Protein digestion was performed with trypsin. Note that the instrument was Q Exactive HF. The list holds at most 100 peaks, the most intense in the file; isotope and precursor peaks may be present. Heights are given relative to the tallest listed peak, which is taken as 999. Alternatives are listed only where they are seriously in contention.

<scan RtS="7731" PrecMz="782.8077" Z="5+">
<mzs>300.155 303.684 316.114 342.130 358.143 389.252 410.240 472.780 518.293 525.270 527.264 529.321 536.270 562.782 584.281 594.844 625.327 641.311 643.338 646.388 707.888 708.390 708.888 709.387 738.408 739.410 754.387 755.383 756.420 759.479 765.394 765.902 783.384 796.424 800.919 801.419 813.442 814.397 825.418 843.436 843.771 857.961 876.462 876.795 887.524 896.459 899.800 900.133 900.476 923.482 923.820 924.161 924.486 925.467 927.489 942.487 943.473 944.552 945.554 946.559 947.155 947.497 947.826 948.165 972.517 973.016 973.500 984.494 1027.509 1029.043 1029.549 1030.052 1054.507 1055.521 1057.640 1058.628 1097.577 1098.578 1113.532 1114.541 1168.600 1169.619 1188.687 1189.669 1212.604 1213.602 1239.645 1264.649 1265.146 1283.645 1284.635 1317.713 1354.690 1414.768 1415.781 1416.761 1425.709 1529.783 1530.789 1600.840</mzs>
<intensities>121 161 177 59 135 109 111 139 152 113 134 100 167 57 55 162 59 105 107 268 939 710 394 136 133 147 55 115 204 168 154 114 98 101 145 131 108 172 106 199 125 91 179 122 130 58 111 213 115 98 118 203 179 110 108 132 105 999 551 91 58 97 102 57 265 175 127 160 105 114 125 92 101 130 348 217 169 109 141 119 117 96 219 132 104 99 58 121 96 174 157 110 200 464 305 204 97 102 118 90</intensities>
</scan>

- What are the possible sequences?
  - QKAVDTLGEEAAAVFDAHLMVLADPEMIGQIKETIR | 0.99

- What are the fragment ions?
  300.155,LGE internal
316.114,GEE internal
342.130,DPE internal
358.143,PEM internal
389.252,y3
410.240,b4-NH3
472.780,y8++
518.293,y4
525.270,b5-NH3
527.264,b10-H2O++
529.321,y9++
536.270,b10++
562.782,b11-H2O++
594.844,y10++
625.327,b6-H2O
643.338,b6
646.388,y5
707.888,y12++
708.390,y12++ isotope
708.888,y12++ 2nd isotope
709.387,y12++ 3rd isotope
738.408,b7-H2O
739.410,b7-NH3
756.420,b7
759.479,y6
765.394,y13++
765.902,y13++ isotope
796.424,b8-NH3
800.919,y14++
801.419,y14++ isotope
813.442,b8
814.397,b16-H2O++
887.524,y7
899.800,y24+++
900.133,y24+++ isotope
923.482,y25+++
923.820,y25+++ isotope
924.161,y25+++ 2nd isotope
925.467,b9-NH3
942.487,b9
944.552,y8
945.554,y8 isotope
946.559,y8 2nd isotope
947.155,y26+++
947.497,y26+++ isotope
947.826,y26+++ 2nd isotope
948.165,y26+++ 3rd isotope
972.517,y17++
973.016,y17++ isotope
1029.043,y18++
1029.549,y18++ isotope
1030.052,y18++ 2nd isotope
1054.507,b10-NH3
1057.640,y9
1097.577,y19++
1188.687,y10
1239.645,b24-H2O++
1317.713,y11
1414.768,y12
1415.781,y12 isotope
1529.783,y13
1530.789,b15
1600.840,y14

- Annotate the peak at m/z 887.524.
  m/z 887.524, ion y7, the last 7 residues (QIKETIR), charge 1+.

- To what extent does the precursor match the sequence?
  Error in ppm: +0.1 (calculated m/z 782.8076).